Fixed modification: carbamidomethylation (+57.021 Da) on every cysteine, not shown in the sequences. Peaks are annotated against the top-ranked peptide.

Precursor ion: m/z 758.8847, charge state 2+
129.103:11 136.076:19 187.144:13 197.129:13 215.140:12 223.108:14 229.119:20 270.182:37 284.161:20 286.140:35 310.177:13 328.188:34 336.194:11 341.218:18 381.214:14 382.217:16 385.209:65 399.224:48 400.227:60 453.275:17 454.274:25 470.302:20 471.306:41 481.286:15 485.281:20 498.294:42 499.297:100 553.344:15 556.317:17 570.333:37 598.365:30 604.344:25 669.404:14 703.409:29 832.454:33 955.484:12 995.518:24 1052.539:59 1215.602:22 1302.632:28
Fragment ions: immonium Y at 136.076, a2 at 187.144, b2-H2O at 197.129, b2 at 215.140, b3-H2O at 284.161, y5-H2O at 485.281, y6 at 604.344, y7 at 703.409, y8 at 832.454, y9 at 995.518, y10 at 1052.539, y11 at 1215.602, y12 at 1302.632
First choice: LTSYGYEVTTGIGR
Reliability: near certain
Modifications: none; Calculated mass: 1515.7569 Da; Error: -1.4 ppm; Bonds covered: 7 of 13; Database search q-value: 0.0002; Organism: Streptomyces rimosus

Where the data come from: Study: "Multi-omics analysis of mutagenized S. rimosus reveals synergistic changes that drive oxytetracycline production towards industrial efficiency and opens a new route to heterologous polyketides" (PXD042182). Source species: Streptomyces rimosus subsp. rimosus. Sample details: material: cells. The protease used was trypsin. Note that the instrument was Q Exactive HF. The software merged each recognised isotope cluster into one peak at charge 1.